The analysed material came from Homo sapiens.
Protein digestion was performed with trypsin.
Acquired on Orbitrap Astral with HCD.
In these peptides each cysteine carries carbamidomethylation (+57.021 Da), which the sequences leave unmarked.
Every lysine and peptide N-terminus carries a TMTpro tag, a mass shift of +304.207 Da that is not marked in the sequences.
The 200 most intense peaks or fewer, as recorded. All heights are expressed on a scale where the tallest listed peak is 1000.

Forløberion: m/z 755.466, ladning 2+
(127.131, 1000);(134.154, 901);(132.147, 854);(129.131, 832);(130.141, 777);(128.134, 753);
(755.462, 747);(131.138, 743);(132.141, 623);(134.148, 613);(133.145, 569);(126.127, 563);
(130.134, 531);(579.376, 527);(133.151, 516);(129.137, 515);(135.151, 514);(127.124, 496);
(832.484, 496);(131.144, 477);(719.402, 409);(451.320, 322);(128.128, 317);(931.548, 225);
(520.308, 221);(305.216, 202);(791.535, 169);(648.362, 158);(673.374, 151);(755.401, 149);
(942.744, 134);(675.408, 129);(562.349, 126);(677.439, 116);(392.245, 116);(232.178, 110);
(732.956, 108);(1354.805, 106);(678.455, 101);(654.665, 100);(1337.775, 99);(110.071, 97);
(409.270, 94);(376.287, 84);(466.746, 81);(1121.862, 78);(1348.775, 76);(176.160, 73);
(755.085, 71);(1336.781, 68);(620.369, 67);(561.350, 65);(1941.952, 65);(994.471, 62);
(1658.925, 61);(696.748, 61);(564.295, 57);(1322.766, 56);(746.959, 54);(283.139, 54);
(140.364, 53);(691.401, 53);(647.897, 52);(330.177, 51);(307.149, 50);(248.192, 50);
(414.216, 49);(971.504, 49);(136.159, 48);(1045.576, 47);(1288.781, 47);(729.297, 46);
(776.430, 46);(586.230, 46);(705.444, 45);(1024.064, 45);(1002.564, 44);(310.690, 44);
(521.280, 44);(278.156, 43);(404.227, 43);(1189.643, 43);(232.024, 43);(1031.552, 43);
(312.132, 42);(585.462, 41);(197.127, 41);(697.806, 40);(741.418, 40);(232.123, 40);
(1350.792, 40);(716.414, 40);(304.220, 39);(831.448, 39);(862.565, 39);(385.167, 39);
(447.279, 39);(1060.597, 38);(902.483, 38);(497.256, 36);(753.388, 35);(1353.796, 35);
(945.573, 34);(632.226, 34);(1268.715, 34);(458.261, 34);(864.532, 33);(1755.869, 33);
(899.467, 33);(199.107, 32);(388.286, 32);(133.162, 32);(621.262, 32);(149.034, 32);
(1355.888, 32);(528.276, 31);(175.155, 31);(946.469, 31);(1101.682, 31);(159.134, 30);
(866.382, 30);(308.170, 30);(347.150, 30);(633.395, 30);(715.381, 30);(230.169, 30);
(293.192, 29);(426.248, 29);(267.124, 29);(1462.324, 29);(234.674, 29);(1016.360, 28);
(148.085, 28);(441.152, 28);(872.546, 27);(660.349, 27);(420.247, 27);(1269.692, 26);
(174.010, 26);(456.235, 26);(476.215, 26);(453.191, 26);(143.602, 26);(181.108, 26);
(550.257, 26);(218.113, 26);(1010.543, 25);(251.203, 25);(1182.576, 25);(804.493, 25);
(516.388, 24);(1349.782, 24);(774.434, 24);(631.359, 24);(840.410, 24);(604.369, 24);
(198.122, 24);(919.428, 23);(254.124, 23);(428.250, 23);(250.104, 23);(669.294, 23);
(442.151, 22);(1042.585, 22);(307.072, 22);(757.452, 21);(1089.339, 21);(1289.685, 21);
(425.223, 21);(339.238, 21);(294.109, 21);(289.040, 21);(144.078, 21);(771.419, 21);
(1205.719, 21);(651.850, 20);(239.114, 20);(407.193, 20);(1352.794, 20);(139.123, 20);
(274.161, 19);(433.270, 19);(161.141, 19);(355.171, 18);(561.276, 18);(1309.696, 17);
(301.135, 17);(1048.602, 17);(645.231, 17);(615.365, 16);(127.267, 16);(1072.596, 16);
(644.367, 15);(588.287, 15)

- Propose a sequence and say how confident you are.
  SQQALVQK (prob. 0.99)

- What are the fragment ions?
  126.127 (reporter ion); 127.124 (reporter ion); 127.131 (reporter ion); 128.128 (reporter ion); 128.134 (reporter ion); 129.131 (reporter ion); 129.137 (reporter ion); 130.134 (reporter ion); 130.141 (reporter ion); 131.138 (reporter ion); 131.144 (reporter ion); 132.141 (reporter ion); 132.147 (reporter ion); 133.145 (reporter ion); 133.151 (reporter ion); 134.148 (reporter ion); 134.154 (reporter ion); 135.151 (reporter ion); 305.216 (intact tag); 392.245 (b1); 451.320 (y1); 520.308 (b2); 562.349 (y2-NH3); 579.376 (y2); 620.369 (a3); 648.362 (b3); 678.455 (y3); 691.401 (a4); 719.402 (b4); 746.959 (prec-NH3++); 755.462 (prec++); 791.535 (y4); 804.493 (a5); 832.484 (b5); 862.565 (y5); 931.548 (b6); 1042.585 (b7-NH3)

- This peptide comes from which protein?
  ATP synthase peripheral stalk subunit b, mitochondrial (ATP5PB, P24539), residues 155 to 162.

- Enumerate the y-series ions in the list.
  y1, y2, y3, y4 and y5.

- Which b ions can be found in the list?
  b1, b2, b3, b4, b5 and b6.

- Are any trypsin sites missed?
  Count: 0.